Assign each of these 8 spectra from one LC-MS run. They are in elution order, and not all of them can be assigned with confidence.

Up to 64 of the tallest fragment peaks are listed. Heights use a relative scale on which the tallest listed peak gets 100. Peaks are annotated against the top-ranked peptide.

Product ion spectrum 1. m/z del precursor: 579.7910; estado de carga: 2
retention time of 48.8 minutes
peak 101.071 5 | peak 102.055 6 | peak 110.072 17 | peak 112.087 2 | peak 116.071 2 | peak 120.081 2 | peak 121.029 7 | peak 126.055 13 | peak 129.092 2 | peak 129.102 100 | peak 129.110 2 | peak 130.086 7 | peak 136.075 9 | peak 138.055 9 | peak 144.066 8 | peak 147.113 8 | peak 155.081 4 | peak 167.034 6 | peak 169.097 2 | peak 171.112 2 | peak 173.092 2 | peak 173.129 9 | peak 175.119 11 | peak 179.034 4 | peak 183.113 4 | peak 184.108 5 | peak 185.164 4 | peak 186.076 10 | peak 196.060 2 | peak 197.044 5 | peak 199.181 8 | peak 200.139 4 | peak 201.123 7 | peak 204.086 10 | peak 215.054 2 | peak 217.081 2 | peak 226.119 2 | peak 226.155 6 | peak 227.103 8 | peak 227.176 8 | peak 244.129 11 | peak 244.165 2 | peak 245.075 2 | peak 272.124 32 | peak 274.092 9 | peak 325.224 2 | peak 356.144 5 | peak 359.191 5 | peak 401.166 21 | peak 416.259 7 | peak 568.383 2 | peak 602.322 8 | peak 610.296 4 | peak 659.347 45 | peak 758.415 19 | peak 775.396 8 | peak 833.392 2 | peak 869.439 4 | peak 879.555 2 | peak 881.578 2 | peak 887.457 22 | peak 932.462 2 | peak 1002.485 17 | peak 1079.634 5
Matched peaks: 102.055 = imm. E, 112.087 = imm. R-17, 129.102 = a1, 171.112 = int(LG), 175.119 = y1, 217.081 = int(DE-28), 244.129 = a2, 245.075 = int(DE), 272.124 = b2, 401.166 = b3, 416.259 = y4, 602.322 = y6, 659.347 = y7, 758.415 = y8, 869.439 = y9-18, 887.457 = y9, 1002.485 = y10
Call: [Carbamidomethyl]-VDEVGGEALGR, 0.85

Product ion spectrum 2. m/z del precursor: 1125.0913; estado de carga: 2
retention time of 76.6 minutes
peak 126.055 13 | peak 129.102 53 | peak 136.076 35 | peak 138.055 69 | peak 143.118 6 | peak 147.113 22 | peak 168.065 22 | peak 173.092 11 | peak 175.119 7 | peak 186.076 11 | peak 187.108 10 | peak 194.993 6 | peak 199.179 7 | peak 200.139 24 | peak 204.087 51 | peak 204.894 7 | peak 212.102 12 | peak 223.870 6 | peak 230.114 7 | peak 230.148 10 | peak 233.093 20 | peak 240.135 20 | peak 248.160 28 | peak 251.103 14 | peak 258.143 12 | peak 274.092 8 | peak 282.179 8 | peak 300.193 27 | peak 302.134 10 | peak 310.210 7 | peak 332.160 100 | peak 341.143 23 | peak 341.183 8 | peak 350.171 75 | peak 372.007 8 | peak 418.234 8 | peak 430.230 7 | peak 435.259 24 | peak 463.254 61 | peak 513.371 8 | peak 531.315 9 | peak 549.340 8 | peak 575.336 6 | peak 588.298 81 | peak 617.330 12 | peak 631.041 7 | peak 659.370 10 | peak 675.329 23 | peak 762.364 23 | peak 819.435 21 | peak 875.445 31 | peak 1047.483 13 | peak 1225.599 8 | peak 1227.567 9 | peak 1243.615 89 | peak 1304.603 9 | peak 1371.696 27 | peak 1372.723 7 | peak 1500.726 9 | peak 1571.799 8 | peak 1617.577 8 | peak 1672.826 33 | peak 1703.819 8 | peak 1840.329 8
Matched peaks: 129.102 = y1-18, 136.076 = imm. Y, 147.113 = y1, 173.092 = int(TA), 187.108 = int(SV), 212.102 = int(PN), 230.148 = y2-18, 233.093 = b2-18, 240.135 = int(EK-18), 248.160 = y2, 251.103 = b2, 258.143 = int(EK), 282.179 = int(SVL-18), 300.193 = int(SVL), 302.134 = int(TAE), 332.160 = b3-18, 341.143 = int(PNE), 350.171 = b3, 430.230 = int(TAEK), 435.259 = a4, 463.254 = b4, 588.298 = y5, 659.370 = b6-18, 675.329 = y6, 762.364 = y7, 875.445 = y8, 1047.483 = y10, 1225.599 = y12-18, 1243.615 = y12, 1371.696 = y13, 1500.726 = y14, 1571.799 = y15, 1672.826 = y16
Call: YSVLITAEKPVGDLSSPNETK isolated at M+1, 0.99

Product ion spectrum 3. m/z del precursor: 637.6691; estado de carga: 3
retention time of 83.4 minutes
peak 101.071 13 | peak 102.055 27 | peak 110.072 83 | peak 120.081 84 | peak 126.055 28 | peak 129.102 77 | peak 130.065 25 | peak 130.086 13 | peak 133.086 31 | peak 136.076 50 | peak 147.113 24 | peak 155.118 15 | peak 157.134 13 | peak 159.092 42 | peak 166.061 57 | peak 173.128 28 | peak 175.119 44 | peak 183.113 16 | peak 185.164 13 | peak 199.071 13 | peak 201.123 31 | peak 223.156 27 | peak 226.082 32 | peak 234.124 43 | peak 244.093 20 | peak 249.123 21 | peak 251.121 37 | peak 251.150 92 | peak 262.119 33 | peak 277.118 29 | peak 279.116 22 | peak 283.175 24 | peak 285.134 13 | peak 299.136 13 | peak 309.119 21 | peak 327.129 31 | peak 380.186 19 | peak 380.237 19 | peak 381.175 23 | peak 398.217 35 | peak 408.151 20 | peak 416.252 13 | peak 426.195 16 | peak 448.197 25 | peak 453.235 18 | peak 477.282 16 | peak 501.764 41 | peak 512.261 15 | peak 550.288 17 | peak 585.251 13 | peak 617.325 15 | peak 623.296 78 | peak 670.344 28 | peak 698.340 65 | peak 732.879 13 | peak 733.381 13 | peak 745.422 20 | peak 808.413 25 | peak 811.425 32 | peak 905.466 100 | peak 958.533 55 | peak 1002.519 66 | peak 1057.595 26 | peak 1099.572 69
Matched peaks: 110.072 = imm. H, 120.081 = imm. F, 136.076 = imm. Y, 159.092 = imm. W, 175.119 = y1, 223.156 = a2, 234.124 = int(FN-28), 251.150 = b2, 262.119 = int(FN), 283.175 = int(PGK), 285.134 = int(HF), 398.217 = b3, 448.197 = int(FNW), 453.235 = y8(2+), 477.282 = int(PPPGK), 501.764 = y9(2+), 512.261 = b4, 550.288 = y10(2+), 623.296 = y5, 670.344 = a5, 698.340 = b5, 808.413 = y7, 811.425 = b6, 905.466 = y8, 1002.519 = y9, 1099.572 = y10
Call: IHFNWLPPPGKPMGYR isolated at M+1, 0.99

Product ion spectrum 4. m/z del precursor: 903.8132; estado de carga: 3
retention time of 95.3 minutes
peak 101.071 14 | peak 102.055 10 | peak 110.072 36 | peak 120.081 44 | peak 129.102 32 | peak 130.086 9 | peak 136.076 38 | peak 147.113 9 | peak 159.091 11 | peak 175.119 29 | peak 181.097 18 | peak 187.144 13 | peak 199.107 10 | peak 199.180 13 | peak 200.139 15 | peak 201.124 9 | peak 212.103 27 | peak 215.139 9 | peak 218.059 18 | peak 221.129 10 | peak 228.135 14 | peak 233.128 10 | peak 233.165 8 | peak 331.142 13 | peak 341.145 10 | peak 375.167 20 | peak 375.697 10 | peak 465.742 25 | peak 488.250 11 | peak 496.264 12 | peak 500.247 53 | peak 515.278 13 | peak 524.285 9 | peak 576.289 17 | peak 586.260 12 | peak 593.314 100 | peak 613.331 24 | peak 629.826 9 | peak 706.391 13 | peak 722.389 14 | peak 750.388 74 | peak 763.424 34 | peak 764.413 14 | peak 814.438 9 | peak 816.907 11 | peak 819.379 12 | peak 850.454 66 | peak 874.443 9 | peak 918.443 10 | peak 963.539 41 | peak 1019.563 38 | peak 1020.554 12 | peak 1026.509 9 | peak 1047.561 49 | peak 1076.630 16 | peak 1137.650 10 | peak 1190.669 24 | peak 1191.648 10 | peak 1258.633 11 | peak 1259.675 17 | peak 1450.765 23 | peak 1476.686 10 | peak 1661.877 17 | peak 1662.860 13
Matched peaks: 102.055 = imm. E, 110.072 = imm. H, 120.081 = b2-17(2+), 136.076 = imm. Y, 175.119 = y1, 181.097 = int(PT-18), 199.107 = int(PT), 200.139 = int(NL-28), 201.124 = int(TV), 212.103 = int(PN), 228.135 = int(NL), 375.167 = int(NPY), 375.697 = b6(2+), 465.742 = b8-18(2+), 488.250 = int(PYNL), 496.264 = y4, 500.247 = b4, 515.278 = b9-18(2+), 524.285 = b9(2+), 576.289 = y5-17, 586.260 = int(PNPYN), 593.314 = y5, 613.331 = b5, 629.826 = b11(2+), 706.391 = y6, 750.388 = b6, 763.424 = y7, 816.907 = b14(2+), 850.454 = y8, 963.539 = y9, 1019.563 = a9, 1047.561 = b9, 1076.630 = y10, 1190.669 = y11, 1450.765 = y13, 1661.877 = y15
Call: RVEDIHPTVPNPYNLLSGLPPSHR isolated at M+1, 0.99

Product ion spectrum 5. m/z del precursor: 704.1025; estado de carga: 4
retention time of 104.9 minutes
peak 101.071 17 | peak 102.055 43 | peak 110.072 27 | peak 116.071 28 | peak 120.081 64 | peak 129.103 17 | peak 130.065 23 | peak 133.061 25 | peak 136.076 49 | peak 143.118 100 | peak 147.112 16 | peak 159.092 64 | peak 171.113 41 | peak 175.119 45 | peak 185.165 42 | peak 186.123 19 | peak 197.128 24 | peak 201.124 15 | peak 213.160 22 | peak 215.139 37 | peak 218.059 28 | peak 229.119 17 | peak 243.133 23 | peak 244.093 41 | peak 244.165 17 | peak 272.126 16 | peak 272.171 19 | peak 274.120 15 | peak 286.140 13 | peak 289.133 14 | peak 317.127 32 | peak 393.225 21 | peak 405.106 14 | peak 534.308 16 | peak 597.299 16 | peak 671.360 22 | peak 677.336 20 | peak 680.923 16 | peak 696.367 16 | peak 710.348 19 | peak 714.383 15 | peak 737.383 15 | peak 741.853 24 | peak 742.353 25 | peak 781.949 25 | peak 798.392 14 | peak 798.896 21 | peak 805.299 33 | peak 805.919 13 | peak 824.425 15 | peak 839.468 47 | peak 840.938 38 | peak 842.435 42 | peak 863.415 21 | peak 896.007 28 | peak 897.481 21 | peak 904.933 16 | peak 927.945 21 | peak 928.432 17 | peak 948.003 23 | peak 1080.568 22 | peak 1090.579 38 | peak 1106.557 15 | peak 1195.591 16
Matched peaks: 101.071 = imm. Q, 102.055 = imm. E, 110.072 = imm. H, 143.118 = a2, 159.092 = imm. W, 171.113 = b2, 175.119 = y1, 286.140 = b3, 840.938 = y14(2+), 897.481 = y15(2+), 948.003 = y16(2+), 1106.557 = y19(2+)
Call: AVDQWSTETIASHEDIERLVEQVR isolated at M+2, 0.85

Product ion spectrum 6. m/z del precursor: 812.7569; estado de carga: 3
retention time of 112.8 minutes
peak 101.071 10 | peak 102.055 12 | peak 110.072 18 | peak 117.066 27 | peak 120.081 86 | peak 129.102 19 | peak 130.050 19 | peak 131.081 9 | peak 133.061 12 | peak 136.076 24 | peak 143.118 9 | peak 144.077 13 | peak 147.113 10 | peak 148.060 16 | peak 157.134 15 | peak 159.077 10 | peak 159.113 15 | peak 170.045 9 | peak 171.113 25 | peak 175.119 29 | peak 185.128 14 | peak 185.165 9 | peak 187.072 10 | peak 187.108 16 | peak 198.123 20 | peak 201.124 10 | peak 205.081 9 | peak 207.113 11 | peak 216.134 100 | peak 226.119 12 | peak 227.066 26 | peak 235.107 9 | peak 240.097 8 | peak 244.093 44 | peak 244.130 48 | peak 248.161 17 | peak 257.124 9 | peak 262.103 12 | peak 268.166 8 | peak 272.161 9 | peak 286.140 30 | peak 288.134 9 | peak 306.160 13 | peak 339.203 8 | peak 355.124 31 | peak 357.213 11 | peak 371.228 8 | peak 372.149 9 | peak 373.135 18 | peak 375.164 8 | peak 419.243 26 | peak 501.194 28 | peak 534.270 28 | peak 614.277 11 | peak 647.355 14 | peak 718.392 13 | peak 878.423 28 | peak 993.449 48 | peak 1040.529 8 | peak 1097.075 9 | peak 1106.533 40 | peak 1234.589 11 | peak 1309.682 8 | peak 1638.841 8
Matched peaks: 102.055 = imm. E, 117.066 = a1, 120.081 = imm. F, 129.102 = y1-18, 147.113 = y1, 201.124 = y4-17(2+), 216.134 = a2, 226.119 = b2-18, 244.130 = b2, 248.161 = y2, 272.161 = int(GIT), 286.140 = int(LGD), 339.203 = b3-18, 357.213 = b3, 371.228 = int(VGIT), 1040.529 = y20(2+), 1097.075 = y21(2+), 1309.682 = y12, 1638.841 = y15
Call: [Carbamidomethyl]-SVLGDVGITEVFSDRADLSGITK, 0.35

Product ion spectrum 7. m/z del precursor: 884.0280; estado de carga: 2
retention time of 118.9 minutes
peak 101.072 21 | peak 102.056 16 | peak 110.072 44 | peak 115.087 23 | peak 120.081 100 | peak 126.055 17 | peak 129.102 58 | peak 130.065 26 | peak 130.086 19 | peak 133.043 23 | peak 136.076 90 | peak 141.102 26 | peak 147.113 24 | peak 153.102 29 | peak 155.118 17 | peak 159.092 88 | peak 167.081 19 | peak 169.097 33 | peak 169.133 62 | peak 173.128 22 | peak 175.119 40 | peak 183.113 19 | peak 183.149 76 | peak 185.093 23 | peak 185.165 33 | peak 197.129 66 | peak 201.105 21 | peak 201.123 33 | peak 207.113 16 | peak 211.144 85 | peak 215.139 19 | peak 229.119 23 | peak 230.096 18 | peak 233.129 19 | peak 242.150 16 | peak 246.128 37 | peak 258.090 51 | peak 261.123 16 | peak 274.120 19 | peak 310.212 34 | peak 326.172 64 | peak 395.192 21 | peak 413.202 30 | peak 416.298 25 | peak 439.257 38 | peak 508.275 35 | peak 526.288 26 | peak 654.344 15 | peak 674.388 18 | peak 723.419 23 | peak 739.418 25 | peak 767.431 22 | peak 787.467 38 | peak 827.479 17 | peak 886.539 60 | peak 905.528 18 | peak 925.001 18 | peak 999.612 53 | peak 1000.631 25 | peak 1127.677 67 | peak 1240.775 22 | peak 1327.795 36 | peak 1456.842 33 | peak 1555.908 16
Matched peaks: 101.072 = imm. Q, 102.056 = imm. E, 129.102 = y1-18, 130.086 = y1-17, 147.113 = y1, 183.149 = a2, 211.144 = b2, 310.212 = b3, 326.172 = int(PVE), 413.202 = int(PVES), 416.298 = y3, 439.257 = b4, 508.275 = b5-18, 526.288 = b5, 654.344 = int(PVESIQ), 674.388 = y5, 767.431 = b7, 787.467 = y6, 886.539 = y7, 999.612 = y8, 1127.677 = y9, 1240.775 = y10, 1327.795 = y11, 1456.842 = y12, 1555.908 = y13
Call: LPVESIQIVLEELRK isolated at M+1, 0.99

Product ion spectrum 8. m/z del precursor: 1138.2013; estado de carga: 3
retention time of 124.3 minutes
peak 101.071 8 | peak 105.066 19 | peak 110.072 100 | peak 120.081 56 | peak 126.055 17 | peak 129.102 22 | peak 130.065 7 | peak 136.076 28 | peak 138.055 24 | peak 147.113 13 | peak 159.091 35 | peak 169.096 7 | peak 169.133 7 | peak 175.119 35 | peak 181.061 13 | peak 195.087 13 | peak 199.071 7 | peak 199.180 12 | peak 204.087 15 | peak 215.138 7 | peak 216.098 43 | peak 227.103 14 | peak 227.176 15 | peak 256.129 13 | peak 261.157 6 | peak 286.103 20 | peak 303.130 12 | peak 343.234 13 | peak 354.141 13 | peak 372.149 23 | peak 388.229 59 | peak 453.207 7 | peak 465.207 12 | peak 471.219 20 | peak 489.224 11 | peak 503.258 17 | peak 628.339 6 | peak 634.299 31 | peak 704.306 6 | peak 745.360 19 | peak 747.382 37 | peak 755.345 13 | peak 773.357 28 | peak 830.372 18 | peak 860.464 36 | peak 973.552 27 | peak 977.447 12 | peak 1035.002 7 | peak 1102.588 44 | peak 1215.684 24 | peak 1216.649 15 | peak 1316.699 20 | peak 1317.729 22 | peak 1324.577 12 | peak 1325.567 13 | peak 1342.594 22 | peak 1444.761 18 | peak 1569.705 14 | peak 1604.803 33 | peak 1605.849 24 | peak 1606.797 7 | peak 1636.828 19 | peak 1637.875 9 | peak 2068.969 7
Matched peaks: 101.071 = imm. Q, 110.072 = imm. H, 120.081 = imm. F, 175.119 = y1, 195.087 = int(HG), 199.071 = b2-17, 199.180 = int(LL-28), 215.138 = int(TL), 216.098 = b2, 227.103 = int(PE), 227.176 = int(LL), 286.103 = b3-17, 303.130 = b3, 372.149 = b4-18, 388.229 = y3, 465.207 = int(PETH), 471.219 = b5-18, 489.224 = b5, 503.258 = y4, 634.299 = y5, 745.360 = a7, 747.382 = y6, 755.345 = b7-18, 773.357 = b7, 830.372 = b8, 860.464 = y7, 973.552 = y8, 977.447 = b9, 1035.002 = y17(2+), 1102.588 = y9, 1215.684 = y10, 1316.699 = y11, 1324.577 = b12-18, 1325.567 = b12-17, 1342.594 = b12, 1444.761 = y12, 1604.803 = y13
Call: SQSSVFHGFFSMPETHC[Carbamidomethyl]QTLELLLMDNVR isolated at M+2, 0.99

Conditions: The study's record names Homo sapiens and Mus musculus. The study profiles the proteome of exosomes and exomeres from cancer cell lines, tissue explants, plasma and other bodily fluids to find pan-exosome markers and cancer-specific exosomal protein biomarkers. Sample conditions: strain: Pan02 (pancreatic cancer cell line); material: exosomes from cell culture supernatant; extract: sequential ultracentrifugation, tryptic digest. Cleavage enzyme: trypsin. Fragmentation: HCD.